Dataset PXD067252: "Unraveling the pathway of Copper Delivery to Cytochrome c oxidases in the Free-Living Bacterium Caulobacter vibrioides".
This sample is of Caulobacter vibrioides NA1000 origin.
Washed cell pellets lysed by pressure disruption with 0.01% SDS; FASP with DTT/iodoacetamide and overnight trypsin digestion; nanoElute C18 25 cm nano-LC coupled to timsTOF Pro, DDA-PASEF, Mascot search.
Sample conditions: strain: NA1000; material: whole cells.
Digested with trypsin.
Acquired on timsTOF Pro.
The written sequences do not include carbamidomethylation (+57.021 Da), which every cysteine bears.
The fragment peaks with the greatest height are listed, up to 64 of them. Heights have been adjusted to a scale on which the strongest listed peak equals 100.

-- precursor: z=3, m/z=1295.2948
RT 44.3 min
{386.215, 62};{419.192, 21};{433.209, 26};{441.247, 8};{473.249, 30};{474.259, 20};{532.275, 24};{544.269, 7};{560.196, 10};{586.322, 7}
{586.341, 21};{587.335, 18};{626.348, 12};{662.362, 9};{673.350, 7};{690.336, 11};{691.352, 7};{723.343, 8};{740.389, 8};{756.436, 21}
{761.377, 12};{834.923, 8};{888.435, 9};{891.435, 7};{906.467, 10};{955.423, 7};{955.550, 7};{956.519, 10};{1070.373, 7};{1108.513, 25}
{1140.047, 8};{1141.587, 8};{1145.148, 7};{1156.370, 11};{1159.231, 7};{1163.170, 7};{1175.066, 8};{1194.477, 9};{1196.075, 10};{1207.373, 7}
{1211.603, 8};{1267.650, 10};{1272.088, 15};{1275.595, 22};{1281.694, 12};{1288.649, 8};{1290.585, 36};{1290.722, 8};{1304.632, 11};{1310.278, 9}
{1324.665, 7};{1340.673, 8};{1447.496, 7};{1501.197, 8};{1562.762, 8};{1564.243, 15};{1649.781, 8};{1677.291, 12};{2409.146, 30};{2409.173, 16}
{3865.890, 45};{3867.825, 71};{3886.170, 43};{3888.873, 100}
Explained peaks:
  386.215 y4
  473.249 y5
  586.322 y6
  756.436 y8
  955.550 y10
  1267.650 y13
  834.923 y17^2
  1304.632 y26^2
  433.209 b4
  532.275 b5
  690.336 b7
  761.377 b8
  1108.513 b21^2
  1649.781 b32^2
  1196.075 y24-NH3^2
Putative IDs:
1. FIDGVSAAWEEASIEPAHYAAGTWGPQSAQGLISPGGR (probable)
Modifications: none
Molecular formula: C174H255N47O55
Mass error: +0.6 ppm
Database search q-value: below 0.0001
Protein: Glucose-6-phosphate 1-dehydrogenase (zwf, A0A0H3C940)
Position in protein: 446-483
Measured neutral mass: 3882.863 Da
Residues the ladder does not order: F1-G4, S6-A7, W9-A12, S13-A21, G22-G25, P26-S28, A29-Q30, G31-L32, P35-R38